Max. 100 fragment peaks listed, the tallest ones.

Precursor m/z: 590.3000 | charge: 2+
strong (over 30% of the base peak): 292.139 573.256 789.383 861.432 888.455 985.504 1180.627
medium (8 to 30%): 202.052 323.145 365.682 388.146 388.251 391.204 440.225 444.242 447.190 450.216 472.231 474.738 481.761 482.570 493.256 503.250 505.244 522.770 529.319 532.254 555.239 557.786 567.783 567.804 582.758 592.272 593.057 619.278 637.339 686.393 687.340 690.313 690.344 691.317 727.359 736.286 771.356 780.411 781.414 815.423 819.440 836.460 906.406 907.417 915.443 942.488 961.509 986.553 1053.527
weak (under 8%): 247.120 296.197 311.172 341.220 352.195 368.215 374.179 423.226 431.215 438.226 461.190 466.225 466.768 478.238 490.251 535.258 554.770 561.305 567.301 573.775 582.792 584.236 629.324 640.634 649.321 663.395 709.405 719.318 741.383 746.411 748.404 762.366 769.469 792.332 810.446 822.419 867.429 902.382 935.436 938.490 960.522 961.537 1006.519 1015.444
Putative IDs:
  H(+57.02)PVVAGGSGEGR, probability 70%
  (+57.02)-HPVVAGGSGEGR, probability 20%
Neutral mass: 1178.585 Da
Labelled peaks, taking the likeliest candidate:
b2: 292.139
int PVV: 296.197
b3: 391.204
b10^2: 474.738
y11^2: 493.256
b11^2: 503.250
y5: 505.244
b5: 561.305
y7: 619.278
y8: 690.313
y9: 789.383
y10: 888.455
y11: 985.504

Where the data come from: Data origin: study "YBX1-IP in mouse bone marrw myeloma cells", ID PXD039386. Species of origin: Mus musculus. Recorded for this sample: material: bone marrow myeloma cells; treatment: immunoprecipitation with anti-YBX1 antibody; extract: YBX1 immunoprecipitate, in-gel trypsin digest. Digestion enzyme: trypsin. For these measurements the instrument was Q Exactive HF and fragmentation was done by CID.